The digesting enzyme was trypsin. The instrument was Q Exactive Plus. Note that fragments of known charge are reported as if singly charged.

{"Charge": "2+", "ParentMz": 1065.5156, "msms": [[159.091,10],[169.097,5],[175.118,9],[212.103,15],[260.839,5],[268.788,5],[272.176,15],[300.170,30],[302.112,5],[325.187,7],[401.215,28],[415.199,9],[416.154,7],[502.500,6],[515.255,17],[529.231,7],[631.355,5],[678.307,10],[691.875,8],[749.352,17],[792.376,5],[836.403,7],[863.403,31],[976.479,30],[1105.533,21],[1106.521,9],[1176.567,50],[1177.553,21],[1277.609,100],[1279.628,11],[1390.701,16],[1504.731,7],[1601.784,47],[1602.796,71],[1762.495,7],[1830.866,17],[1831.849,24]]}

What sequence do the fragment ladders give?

The neutral mass is 2129.017 Da for the 2+ precursor at m/z 1065.5156.

From a start of water plus a proton (19.018), the y ions read from the C-terminal end:
y1 175.118: +156.100 = R
y3 401.215: +226.097 = a gap that could be E + P
y4 515.255: +114.040 = N
y5 678.307: +163.052 = Y
y6 749.352: +71.045 = A
y7 863.403: +114.051 = N
y8 976.479: +113.076 = L/I
y9 1105.533: +129.054 = E
y10 1176.567: +71.034 = A
y11 1277.609: +101.042 = T
y12 1390.701: +113.092 = L/I
y13 1504.731: +114.030 = N
y14 1601.784: +97.053 = P
y16 1830.866: +229.082 = a gap that could be D + N
Mass difference, last y ion to MH+: 299.16 = a gap that could be L/I + W

For the b series, read from the N-terminus and start from a proton (1.007):
b2 300.170: +299.163 = a gap that could be L/I + W
b3 415.199: +115.029 = D
b4 529.231: +114.032 = N

Reading, N- to C-terminus: [299.163 Da]DNPNLTAELNAYN[226.097 Da]R (unresolved stretches are given as masses). Mass does not tell L from I, so L stands for either.

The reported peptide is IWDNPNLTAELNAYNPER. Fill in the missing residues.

Gap 299.163 -> IW (299.163)
Gap 226.097 -> PE (226.095)
Whole peptide: calculated 2129.018 Da, measured 2129.017.

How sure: 0.99
Peak identities:
y11: 1277.609
y14 isotope: 1602.796
y10: 1176.567
y14: 1601.784
y7: 863.403
b2: 300.170
y8: 976.479
y3: 401.215
y9: 1105.533
y6: 749.352
y16: 1830.866
y4: 515.255
y12: 1390.701
int(NP): 212.103
a2: 272.176
y5: 678.307
Imm-W: 159.091
b3: 415.199
y1: 175.118
int(PNL): 325.187
y13: 1504.731
int(WDN): 416.154
b7-NH3: 836.403
b4: 529.231
int(WD): 302.112